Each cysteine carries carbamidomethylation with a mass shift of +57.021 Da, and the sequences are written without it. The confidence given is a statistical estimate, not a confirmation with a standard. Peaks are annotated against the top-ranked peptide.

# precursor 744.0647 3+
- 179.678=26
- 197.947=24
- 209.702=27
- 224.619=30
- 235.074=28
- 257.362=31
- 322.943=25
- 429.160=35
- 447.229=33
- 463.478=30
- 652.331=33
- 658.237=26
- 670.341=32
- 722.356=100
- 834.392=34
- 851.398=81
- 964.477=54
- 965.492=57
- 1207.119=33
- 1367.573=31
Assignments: {"y4": 447.229, "b6-H2O": 652.331, "b6": 670.341, "y7": 722.356, "y8": 851.398, "y9": 964.477}
Top hit: LIEQGEVLDGVILEGAFNSAR (0.90)
Modified residues: none | Calculated monoisotopic mass: 2229.1641 Da | Precursor error: +3.7 ppm | Matched intensity: 43% | Observed mass: 2229.172 Da | Order not fixed by the main ion series: L1-E6, V7-I12, G15-F17, N18-R21

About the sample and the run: The analysed material came from Sparus aurata. Enzymatic digestion was performed using trypsin. These spectra were measured on Q Exactive.